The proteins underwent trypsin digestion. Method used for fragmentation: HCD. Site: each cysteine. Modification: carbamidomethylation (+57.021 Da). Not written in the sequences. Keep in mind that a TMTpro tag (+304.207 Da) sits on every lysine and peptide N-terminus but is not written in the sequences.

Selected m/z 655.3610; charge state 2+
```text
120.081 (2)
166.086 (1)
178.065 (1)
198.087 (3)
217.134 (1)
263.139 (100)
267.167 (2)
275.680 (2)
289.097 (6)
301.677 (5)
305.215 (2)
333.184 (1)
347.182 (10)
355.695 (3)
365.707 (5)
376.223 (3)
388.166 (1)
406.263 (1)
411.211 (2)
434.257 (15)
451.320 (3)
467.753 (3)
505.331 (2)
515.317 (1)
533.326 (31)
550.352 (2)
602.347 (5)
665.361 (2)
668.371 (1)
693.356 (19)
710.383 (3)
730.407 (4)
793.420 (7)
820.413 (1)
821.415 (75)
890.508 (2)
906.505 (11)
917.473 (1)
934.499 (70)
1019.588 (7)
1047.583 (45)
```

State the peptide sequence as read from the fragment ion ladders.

The precursor at m/z 655.3610, charge 2+, has a neutral mass of 1308.707 Da.

y ladder from the C-terminus, baseline water + proton = 19.018:
y1 166.086: +147.068 = F
y2 263.139: +97.053 = P
y3 376.223: +113.084 = L/I
From the last y ion to the whole peptide (MH+): 933.49 = a gap (residues unknown)

Take a proton (1.007) as the start and read the b series from the N-terminus:
b1 434.257: +433.250 = E with the terminal +304.21
b2 533.326: +99.069 = V
b3 693.356: +160.030 = C(+57.02)
b4 821.415: +128.059 = Q
b5 934.499: +113.084 = L/I
b6 1047.583: +113.084 = L/I
From the last b ion to the whole peptide (MH+ - H2O): 244.12 = a gap that fits F + P, or L/I + M (order open)

Spectrum assigned to EVCQLLPF (calc. 1308.707 Da). Note that the steps do not separate L from I.

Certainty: 0.99
Peak annotations:
263.14,y2
821.42,b4
934.50,b5
1047.58,b6
533.33,b2
693.36,b3
434.26,b1
906.51,a5
793.42,a4
1019.59,a6
289.10,int(CQ)
376.22,y3
665.36,a3
505.33,a2
120.08,imm F
305.22,cleaved tag
166.09,y1
388.17,int(VCQ)
515.32,b2-H2O
917.47,b5-NH3
406.26,a1